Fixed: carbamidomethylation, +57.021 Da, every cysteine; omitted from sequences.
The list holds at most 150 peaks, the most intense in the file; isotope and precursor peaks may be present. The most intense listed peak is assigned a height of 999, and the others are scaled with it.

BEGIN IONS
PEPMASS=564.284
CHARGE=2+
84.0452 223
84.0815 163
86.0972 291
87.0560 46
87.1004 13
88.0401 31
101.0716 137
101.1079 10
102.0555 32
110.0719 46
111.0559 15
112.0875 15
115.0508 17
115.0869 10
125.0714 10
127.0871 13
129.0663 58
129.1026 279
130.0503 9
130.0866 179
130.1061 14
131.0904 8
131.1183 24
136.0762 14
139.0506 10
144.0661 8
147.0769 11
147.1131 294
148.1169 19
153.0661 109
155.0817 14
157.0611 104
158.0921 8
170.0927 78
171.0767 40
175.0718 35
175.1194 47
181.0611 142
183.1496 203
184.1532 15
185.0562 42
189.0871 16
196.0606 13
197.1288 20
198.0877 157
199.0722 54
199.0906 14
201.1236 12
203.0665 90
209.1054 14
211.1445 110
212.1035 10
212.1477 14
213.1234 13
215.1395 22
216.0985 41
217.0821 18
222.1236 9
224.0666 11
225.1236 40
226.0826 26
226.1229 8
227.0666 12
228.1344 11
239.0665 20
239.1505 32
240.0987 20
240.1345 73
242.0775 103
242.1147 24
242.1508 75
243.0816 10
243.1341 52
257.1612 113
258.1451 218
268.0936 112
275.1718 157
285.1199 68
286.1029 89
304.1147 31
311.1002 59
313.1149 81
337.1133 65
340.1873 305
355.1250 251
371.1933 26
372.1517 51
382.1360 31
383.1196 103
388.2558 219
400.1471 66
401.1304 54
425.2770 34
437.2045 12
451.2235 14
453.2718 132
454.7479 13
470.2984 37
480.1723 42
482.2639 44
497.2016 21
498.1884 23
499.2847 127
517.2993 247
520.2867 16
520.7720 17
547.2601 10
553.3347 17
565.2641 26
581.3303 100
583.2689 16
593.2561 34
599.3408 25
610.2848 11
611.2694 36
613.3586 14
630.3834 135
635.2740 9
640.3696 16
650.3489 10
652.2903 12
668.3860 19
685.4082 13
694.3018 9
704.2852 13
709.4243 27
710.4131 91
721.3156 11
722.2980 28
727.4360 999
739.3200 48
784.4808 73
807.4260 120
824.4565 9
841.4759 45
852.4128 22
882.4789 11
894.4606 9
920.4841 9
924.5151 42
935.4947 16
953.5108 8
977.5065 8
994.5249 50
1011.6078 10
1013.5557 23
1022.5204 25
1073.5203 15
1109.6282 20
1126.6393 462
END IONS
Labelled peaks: y1 +K (147.1131) | y2 +Q (275.1718) | y3 +L (388.2558) | y4 +E (517.2993) | y5 +I (630.3834) | y6 +P (727.4360) | y7 +N[Ammonia-loss] (824.4565) | y9²⁺ +DT (520.7720) | b2 +SD (203.0665) | b3 +T (304.1147) | b4 +N[Ammonia-loss] (401.1304) | b5 +P (498.1884) | b6 +I (611.2694) | y1-H2O (129.1026) | y1-NH3 (130.0866) | y2-H2O (257.1612) | y2-NH3 (258.1451) | y4-H2O (499.2847) | y5-NH3 (613.3586) | y6-H2O (709.4243) | y6-NH3 (710.4131) | y7-NH3 (807.4260) | y9-H2O (1022.5204) | b2-H2O (185.0562) | b3-H2O (286.1029) | b4-H2O (383.1196) | b5-H2O (480.1723) | b6-H2O (593.2561) | b7-H2O (722.2980) | a2 (175.0718) | a6 (583.2689) | internal TN[Ammonia-loss]-CO (171.0767) | internal TN[Ammonia-loss]-H2O (181.0611) | internal PI-CO (183.1496) | internal DT-CO (189.0871) | internal TN[Ammonia-loss] (199.0722) | internal PI (211.1445) | internal IE-CO (215.1395) | internal DT (217.0821) | internal IE-H2O (225.1236) | internal LQ (242.1508) | internal IE (243.1341) | internal PIE (340.1873) | internal ELQ (371.1933) | internal N[Ammonia-loss]PIE (437.2045) | internal PIEL (453.2718) | internal PIELQ (581.3303) | immonium E-H2O (84.0452) | immonium K-NH3 (84.0815) | immonium L/I (86.0972) | immonium D (88.0401) | immonium Q (101.0716) | immonium K (101.1079) | immonium E (102.0555) | immonium L/I 13C (87.1004) | y1-H2O 13C (130.1061) | y1-NH3 13C (131.0904) | y1 13C (148.1169) | internal PI-CO 13C (184.1532) | internal PI 13C (212.1477)
Plausible peptides: {"SDTN[Ammonia-loss]PIELQK": 0.75}
Measured neutral mass: 1126.553 Da

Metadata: Species: Streptomyces rimosus subsp. rimosus. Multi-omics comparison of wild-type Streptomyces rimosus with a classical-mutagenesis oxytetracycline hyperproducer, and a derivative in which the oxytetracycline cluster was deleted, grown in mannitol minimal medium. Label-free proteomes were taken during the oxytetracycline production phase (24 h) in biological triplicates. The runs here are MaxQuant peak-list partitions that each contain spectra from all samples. The sample: material: cells. Proteins were proteolysed with trypsin. For these measurements the instrument was Q Exactive HF. Peaks come from MaxQuant's processed lists, in which most multiply charged fragments are given as 1+.